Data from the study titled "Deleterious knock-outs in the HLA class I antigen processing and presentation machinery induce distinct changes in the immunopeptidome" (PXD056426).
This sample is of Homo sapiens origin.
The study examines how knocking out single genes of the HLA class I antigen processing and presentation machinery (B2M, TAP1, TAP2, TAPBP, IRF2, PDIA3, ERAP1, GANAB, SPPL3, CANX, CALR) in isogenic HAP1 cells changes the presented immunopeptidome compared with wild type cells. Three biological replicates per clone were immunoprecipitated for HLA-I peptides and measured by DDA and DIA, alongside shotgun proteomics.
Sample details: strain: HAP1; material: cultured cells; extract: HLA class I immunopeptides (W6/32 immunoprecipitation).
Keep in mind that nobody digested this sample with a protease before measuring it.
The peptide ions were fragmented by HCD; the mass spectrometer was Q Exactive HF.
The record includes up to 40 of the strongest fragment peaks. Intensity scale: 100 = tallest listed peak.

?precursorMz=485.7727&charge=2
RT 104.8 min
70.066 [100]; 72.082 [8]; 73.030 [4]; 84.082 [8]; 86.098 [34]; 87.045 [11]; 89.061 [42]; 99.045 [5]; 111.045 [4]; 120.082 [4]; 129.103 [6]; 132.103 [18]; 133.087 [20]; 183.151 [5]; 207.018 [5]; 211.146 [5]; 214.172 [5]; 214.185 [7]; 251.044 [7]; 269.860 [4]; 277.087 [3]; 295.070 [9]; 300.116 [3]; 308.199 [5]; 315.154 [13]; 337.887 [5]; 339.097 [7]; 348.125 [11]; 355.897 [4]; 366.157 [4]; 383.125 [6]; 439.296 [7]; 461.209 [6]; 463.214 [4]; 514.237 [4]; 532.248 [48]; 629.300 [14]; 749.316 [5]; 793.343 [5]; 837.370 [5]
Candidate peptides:
1. M(+15.99)EAIAPPLL: confident, 99%
Molecular formula: C44H75N9O13S
Cleavages seen: 6 of 8
Residues the ladder does not order: M1-E2, P7-L8
Peak annotations: 70.066 -> P immonium, 532.248 -> b5+, 86.098 -> L/I immonium, 132.103 -> y1+, 629.300 -> b6+, 348.125 -> b3+, 439.296 -> y4+, 461.209 -> b4+, 183.151 -> PL-CO internal, 308.199 -> PPL internal, 211.146 -> PL internal, 514.237 -> b5-H2O+, 277.087 -> b2+